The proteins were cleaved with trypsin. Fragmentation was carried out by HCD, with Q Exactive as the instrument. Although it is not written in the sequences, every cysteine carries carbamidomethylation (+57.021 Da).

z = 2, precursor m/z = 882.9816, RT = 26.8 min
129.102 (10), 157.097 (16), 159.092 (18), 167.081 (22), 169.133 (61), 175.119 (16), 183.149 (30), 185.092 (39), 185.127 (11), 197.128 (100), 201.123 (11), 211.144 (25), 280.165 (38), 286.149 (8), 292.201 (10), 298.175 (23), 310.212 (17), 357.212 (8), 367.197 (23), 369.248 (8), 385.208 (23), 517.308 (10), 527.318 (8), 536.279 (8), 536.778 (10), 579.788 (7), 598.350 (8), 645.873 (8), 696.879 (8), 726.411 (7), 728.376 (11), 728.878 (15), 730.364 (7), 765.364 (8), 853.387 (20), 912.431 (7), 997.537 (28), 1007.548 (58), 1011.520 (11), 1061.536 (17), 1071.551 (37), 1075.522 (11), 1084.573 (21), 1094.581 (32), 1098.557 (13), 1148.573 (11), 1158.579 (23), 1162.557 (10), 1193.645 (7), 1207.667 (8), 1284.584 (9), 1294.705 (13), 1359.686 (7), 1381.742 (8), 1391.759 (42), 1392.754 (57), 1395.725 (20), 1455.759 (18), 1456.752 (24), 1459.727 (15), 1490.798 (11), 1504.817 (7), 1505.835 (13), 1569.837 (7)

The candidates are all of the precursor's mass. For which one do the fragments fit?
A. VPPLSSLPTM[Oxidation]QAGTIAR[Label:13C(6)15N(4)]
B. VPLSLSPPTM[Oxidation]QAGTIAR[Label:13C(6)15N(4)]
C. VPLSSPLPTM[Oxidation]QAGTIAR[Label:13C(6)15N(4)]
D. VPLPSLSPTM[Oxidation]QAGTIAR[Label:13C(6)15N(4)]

Select D (VPLPSLSPTM[Oxidation]QAGTIAR[Label:13C(6)15N(4)]).

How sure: 0.99
Assigned peaks: a2 169.13 | y1 185.13 | b2 197.13 | internal LPS-H2O 280.17 | b3-H2O 292.20 | internal LPS 298.18 | b3 310.21 | y3 369.25 | internal PSLS 385.21 | y5 527.32 | y10^2 536.28 | y10^2+i 536.78 | y11^2 579.79 | y6 598.35 | y7 726.41 | y14^2 728.38 | y14^2+i 728.88 | y10-CH4SO 1007.55 | y10 1071.55 | y11-CH4SO 1094.58 | y11 1158.58 | y12-CH4SO 1207.67 | y14 1455.76 | y14+i 1456.75